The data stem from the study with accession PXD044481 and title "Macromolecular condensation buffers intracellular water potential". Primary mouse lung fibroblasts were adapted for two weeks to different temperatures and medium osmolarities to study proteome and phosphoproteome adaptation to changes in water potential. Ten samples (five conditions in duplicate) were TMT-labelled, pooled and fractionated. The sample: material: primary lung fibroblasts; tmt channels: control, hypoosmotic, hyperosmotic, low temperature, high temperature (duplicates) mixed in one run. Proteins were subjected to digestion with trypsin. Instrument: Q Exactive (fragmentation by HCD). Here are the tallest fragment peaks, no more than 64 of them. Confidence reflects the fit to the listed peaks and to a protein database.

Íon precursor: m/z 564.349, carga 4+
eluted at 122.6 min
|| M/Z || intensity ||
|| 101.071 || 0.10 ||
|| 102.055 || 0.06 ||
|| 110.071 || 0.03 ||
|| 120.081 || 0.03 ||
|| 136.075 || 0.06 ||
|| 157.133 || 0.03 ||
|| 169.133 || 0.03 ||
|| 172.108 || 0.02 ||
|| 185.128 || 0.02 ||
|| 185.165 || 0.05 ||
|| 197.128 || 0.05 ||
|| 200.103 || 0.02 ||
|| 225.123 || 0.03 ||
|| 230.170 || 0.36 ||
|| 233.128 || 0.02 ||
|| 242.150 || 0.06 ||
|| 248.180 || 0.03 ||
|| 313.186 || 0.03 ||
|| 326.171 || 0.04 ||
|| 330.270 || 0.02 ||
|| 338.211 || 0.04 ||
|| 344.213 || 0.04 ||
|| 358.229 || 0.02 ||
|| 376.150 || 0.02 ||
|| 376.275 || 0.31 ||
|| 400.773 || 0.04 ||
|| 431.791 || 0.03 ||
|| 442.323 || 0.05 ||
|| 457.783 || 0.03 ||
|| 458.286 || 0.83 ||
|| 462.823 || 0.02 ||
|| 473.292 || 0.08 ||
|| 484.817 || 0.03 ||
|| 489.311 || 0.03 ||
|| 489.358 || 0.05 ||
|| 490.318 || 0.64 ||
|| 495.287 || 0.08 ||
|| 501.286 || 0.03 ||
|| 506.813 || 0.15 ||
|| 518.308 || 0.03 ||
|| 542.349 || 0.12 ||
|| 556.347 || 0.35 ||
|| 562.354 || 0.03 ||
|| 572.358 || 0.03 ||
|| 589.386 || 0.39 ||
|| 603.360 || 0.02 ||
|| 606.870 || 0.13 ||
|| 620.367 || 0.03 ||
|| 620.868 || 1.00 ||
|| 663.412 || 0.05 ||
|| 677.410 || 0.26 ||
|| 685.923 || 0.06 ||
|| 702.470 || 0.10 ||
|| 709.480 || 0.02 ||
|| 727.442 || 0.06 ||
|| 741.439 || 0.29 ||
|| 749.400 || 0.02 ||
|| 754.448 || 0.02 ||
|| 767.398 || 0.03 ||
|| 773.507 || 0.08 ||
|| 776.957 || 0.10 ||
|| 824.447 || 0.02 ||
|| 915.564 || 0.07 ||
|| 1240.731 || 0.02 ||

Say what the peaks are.
ion	m/z
y1	376.275
y2	490.318
y3	589.386
y4	702.470
y5	773.507
b1	344.213
b3^2	400.773
b4	915.564
b4^2	458.286
b5^2	506.813
b6^2	556.347
b7	1240.731
b7^2	620.868
b8^2	677.410
b9^2	741.439
b10^2	776.957
y2-NH3	473.292
int AL-CO	157.133
int PV-CO	169.133
int QA-CO	172.108
int AL	185.128
int PV	197.128
int QA	200.103
int IQ	242.150
int IQA	313.186
int PVE	326.171
int VK(tmt)D	572.358
imm(Q)	101.071
imm(E)	102.055
whole tag	230.170

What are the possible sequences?
(tmt)-NVK(tmt)DPVEIQALVNK(tmt)
P(correct): 0.99

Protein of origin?
LYR motif-containing protein 4 (Lyrm4, Q8K215), residues 45 to 58.

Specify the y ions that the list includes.
y1, y2, y3, y4 and y5.

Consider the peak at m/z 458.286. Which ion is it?
m/z 458.286 is labelled b4^2, which refers to the first 4 residues (NVKD), charge 2+.